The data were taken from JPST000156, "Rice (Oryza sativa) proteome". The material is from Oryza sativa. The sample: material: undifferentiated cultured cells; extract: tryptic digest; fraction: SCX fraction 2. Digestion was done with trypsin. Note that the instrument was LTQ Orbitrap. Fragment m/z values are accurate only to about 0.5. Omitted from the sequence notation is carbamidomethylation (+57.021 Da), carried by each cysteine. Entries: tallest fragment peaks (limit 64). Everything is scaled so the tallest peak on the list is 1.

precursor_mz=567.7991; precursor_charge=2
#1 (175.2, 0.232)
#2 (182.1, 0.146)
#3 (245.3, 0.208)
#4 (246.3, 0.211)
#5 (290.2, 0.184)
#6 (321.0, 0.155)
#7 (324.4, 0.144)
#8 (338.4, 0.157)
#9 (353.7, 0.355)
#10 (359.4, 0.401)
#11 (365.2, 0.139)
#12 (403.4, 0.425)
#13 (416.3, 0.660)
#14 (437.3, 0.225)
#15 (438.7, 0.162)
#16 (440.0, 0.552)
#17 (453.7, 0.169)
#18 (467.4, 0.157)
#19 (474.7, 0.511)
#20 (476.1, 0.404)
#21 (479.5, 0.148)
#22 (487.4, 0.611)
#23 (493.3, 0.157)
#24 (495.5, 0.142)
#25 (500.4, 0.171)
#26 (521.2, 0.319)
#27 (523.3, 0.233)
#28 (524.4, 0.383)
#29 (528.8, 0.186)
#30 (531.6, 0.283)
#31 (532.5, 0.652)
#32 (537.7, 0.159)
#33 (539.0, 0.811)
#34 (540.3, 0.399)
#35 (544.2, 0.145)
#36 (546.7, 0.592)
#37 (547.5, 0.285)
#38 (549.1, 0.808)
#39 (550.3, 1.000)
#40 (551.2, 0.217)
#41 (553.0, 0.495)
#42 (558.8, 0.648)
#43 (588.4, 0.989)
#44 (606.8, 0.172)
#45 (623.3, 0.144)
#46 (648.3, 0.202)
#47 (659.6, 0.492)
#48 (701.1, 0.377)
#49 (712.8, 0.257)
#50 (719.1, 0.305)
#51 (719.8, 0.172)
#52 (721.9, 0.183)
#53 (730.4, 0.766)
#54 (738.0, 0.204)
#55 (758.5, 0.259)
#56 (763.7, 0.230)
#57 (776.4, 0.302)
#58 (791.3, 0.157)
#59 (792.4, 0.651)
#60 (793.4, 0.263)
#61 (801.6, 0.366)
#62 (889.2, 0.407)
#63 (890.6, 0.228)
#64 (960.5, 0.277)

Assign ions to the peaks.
[(175.2, "y1"), (246.3, "y2"), (359.4, "y3"), (416.3, "y4"), (487.4, "y5"), (588.4, "y6"), (659.6, "y7"), (730.4, "y8"), (801.6, "y9"), (476.1, "b5"), (648.3, "b7"), (776.4, "b9"), (960.5, "b11"), (758.5, "b9-H2O"), (558.8, "precursor-H2O²⁺")]

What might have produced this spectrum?
DAFAAATAGLAR, 0.99

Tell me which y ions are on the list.
y1, y2, y3, y4, y5, y6, y7, y8 and y9.

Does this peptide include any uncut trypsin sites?
None present.

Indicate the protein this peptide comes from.
Xylanase inhibitor C-terminal domain-containing protein (OsJ_04691, A3A1B7), residues 222 to 233.